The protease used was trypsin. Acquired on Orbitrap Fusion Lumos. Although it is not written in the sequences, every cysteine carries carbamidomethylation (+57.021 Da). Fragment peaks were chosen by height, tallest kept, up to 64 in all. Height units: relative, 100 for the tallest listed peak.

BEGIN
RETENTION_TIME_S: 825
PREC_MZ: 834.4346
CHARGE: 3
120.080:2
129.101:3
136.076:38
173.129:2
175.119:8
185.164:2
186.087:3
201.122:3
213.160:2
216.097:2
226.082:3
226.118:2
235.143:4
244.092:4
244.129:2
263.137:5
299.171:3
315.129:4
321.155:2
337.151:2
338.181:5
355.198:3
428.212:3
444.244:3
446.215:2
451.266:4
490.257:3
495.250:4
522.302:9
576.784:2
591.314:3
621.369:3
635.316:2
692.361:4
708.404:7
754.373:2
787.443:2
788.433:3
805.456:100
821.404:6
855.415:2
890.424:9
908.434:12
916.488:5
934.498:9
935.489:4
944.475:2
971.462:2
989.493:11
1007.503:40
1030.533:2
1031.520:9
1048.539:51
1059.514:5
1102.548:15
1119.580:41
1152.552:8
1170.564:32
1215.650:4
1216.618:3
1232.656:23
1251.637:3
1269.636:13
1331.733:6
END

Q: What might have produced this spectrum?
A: VTDKFTESVYVLANEPSVALYR
Conf.: 99%

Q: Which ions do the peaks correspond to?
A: imm F = 120.08, imm Y = 136.08, a(2) = 173.13, y(1) = 175.12, VL-CO internal = 185.16, AN internal = 186.09, b(2) = 201.12, VL internal = 213.16, NE-CO internal = 216.10, NE-H2O internal = 226.08, VY-CO internal = 235.14, NE internal = 244.09, DK internal = 244.13, VY internal = 263.14, LAN internal = 299.17, ANE internal = 315.13, y(2)-NH3 = 321.16, y(2) = 338.18, PSVA internal = 355.20, LANE internal = 428.21, b(4) = 444.24, y(3) = 451.27, b(9)-H2O(2+) = 495.25, y(4) = 522.30, b(10)-H2O(2+) = 576.78, b(5) = 591.31, y(5) = 621.37, b(11)(2+) = 635.32, b(6) = 692.36, y(6) = 708.40, y(7)-H2O = 787.44, y(7)-NH3 = 788.43, y(7) = 805.46, b(7) = 821.40, b(8)-H2O = 890.42, b(8) = 908.43, y(8)-H2O = 916.49, y(8) = 934.50, b(9)-H2O = 989.49, b(9) = 1007.50, y(9)-H2O = 1030.53, y(9)-NH3 = 1031.52, y(9) = 1048.54, y(10)-NH3 = 1102.55, y(10) = 1119.58, b(10)-H2O = 1152.55, b(10) = 1170.56, y(11) = 1232.66, b(11) = 1269.64, y(12) = 1331.73

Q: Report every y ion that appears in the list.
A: y1, y2, y3, y4, y5, y6, y7, y8, y9, y10, y11 and y12.

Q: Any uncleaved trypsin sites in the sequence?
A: The number of missed sites is 1: after K4.